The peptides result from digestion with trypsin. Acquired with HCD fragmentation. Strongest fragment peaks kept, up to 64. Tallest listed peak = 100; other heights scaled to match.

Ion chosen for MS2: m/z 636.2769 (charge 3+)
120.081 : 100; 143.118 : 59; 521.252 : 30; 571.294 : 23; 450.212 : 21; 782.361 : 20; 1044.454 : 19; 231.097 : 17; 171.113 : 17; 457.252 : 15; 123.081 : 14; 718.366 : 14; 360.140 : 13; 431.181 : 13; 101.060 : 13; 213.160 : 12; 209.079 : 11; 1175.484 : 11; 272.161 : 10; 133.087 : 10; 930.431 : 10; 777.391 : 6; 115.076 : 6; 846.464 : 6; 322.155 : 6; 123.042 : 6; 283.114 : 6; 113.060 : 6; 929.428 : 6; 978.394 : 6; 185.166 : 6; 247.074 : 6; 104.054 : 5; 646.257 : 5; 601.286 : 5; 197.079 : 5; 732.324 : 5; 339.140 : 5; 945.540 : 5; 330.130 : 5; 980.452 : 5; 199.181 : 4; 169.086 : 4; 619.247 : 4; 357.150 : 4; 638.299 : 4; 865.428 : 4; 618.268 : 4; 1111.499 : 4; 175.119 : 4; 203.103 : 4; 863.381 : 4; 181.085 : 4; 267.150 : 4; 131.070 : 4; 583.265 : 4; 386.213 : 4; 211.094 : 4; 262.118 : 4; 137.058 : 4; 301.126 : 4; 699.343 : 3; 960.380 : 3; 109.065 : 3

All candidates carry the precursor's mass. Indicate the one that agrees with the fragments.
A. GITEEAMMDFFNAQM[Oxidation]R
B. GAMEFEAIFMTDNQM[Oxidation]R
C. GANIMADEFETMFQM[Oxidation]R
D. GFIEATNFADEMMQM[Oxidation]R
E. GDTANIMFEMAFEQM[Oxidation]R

The answer is GITEEAMMDFFNAQM[Oxidation]R, option A. For the b and y ions, the match counts are 13 for A, 3 for B, 3 for C, 3 for D and 3 for E.

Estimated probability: 99%
Identified fragments:
104.054 → imm(M)
120.081 → imm(F)
143.118 → a(2)
171.113 → b(2)
175.119 → y(1)
203.103 → int. TE-CO
231.097 → int. TE
247.074 → int. MD
262.118 → int. FN
272.161 → b(3)
322.155 → y(2)
330.130 → int. EEA
360.140 → int. TEE
386.213 → y(3)-CH4SO
431.181 → int. TEEA
450.212 → y(3)
457.252 → y(4)-CH4SO
521.252 → y(4)
571.294 → y(5)-CH4SO
583.265 → b(6)-H2O
601.286 → b(6)
618.268 → y(5)-NH3
718.366 → y(6)-CH4SO
732.324 → b(7)
782.361 → y(6)
865.428 → y(7)-CH4SO
929.428 → y(7)
960.380 → b(9)-H2O
978.394 → b(9)
1044.454 → y(8)
1111.499 → y(9)-CH4SO
1175.484 → y(9)